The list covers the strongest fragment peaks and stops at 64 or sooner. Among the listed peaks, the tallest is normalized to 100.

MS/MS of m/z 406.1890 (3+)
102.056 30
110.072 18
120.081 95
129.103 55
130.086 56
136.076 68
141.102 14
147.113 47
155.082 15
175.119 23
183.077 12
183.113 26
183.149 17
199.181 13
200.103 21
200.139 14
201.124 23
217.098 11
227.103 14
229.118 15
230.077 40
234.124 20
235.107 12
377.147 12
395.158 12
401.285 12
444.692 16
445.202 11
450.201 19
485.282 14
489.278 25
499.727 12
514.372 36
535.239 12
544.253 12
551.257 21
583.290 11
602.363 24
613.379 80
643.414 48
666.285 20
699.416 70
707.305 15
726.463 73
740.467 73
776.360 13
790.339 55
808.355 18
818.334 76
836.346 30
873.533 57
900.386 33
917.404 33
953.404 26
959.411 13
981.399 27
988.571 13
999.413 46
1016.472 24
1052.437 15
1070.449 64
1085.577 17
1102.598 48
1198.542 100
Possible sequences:
1) EAVGALQEYAK, carrying a calcium ion in place of two protons (+37.947 Da) at an undetermined site: good
Protein's organism: Trypanosoma brucei
Measured neutral mass: 1215.545 Da
Labelled peaks: 818.334 -> b8-H2O, 136.076 -> Y immonium, 1070.449 -> b10, 130.086 -> y1-NH3, 129.103 -> y1-H2O, 147.113 -> y1, 999.413 -> b9, 900.386 -> y8-NH3, 917.404 -> y8, 836.346 -> b8, 102.056 -> a1, 981.399 -> b9-H2O, 1016.472 -> y9, 201.124 -> y2-NH3, 450.201 -> y8-H2O 2+, 808.355 -> a8, 1052.437 -> b10-H2O, 200.139 -> y2-H2O, 183.077 -> b2-H2O, 544.253 -> y10 2+

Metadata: The sample was obtained from Trypanosoma brucei. Sample details: material: cells; time: bloodstream form. Proteolysis: trypsin. Instrument: Q Exactive. Where isotope peaks gave a fragment's charge, it was converted to its singly charged m/z.